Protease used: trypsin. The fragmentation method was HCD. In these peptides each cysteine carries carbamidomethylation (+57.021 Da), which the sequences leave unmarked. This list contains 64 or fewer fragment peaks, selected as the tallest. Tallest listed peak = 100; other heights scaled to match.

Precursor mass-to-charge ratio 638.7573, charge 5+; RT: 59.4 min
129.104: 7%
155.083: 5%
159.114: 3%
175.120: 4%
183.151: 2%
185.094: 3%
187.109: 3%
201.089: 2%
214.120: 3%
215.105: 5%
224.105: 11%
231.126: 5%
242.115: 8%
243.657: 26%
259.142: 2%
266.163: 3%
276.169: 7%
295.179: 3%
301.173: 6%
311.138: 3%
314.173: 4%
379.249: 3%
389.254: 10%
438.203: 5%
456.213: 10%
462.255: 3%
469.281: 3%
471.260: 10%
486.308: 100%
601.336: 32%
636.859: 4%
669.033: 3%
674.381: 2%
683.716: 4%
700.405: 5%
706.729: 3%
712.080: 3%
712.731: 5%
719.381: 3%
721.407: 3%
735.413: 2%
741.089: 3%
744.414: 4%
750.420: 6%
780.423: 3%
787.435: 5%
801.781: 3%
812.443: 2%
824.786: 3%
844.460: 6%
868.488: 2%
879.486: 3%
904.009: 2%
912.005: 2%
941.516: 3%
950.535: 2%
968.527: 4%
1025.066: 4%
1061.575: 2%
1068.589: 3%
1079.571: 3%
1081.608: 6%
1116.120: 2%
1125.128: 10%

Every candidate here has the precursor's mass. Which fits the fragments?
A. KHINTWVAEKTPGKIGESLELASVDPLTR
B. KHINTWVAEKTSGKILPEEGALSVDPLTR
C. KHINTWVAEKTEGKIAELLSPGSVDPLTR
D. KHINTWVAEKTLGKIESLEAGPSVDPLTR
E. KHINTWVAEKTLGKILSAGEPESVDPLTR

The peptide is KHINTWVAEKTEGKIAELLSPGSVDPLTR (C).

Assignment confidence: near certain
Fragment ions: {"y1 +R": 175.120, "y2 +T": 276.169, "y3 +L": 389.254, "y4 +P": 486.308, "y4(2+)": 243.657, "y5 +D": 601.336, "y5(2+)": 301.173, "y6 +V": 700.405, "y7 +S": 787.435, "y8 +G": 844.460, "y9 +P": 941.516, "y9(2+)": 471.260, "b2 +KH": 266.163, "b3 +I": 379.249, "b6 +NTW": 780.423, "b7 +V": 879.486, "b8 +A": 950.535, "b9 +E": 1079.571, "b12(2+) +KTE": 719.381, "b15(2+) +GKI": 868.488, "b16(2+) +A": 904.009, "b17(2+) +E": 968.527, "b18(2+) +L": 1025.066, "b18(3+)": 683.716, "b19(2+) +L": 1081.608, "b19(3+)": 721.407, "b20(2+) +S": 1125.128, "b20(3+)": 750.420, "b22(3+) +PG": 801.781, "y2-NH3": 259.142, "y4-NH3": 469.281, "y9-H2O(2+)": 462.255, "b20-H2O(2+)": 1116.120, "internal-PG": 155.083, "internal-SV-CO": 159.114, "internal-SP": 185.094, "internal-SV": 187.109, "internal-AE": 201.089, "internal-VD": 215.105, "internal-SPG-H2O": 224.105, "internal-SPG": 242.115, "internal-IAE": 314.173, "internal-PGSVD": 456.213}